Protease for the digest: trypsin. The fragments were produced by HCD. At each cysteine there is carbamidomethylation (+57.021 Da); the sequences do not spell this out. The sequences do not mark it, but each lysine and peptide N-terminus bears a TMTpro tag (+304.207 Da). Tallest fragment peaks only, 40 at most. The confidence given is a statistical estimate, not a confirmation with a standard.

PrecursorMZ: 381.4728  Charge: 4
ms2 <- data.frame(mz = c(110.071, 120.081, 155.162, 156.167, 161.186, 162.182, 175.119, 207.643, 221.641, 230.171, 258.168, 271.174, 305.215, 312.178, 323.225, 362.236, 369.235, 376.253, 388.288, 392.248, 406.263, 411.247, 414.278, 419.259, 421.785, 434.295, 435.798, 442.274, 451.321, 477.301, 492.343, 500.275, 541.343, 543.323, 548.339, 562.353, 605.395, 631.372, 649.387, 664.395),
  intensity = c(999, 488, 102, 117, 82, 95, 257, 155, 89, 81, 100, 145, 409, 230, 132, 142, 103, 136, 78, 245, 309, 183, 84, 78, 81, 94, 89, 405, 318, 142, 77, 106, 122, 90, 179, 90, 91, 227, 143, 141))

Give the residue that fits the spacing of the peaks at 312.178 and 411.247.
They sit 99.069 apart, and that matches valine (V) (residue mass 99.068).

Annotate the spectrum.
H immonium = 110.071 | cleaved tag = 305.215 | b1 = 442.274 | y1 = 175.119 | y2 = 312.178 | y3 = 411.247 | b2(2+) = 271.174 | b2 = 541.343 | b6(2+) = 500.275 | b4-H2O(2+) = 369.235 | b1(2+) = 221.641 | a1 = 414.278

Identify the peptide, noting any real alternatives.
HVLTEDIVHR (99%)

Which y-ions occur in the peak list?
y1, y2 and y3.

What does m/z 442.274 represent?
m/z: 442.274 | Ion: b1 | Description: the first residue (H), charge 1+

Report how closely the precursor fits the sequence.
The calculated m/z is 381.4720, so the error is +2.1 ppm.

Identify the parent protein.
PRELI domain-containing protein 1, mitochondrial (PRELID1, Q9Y255), residues 33 to 42.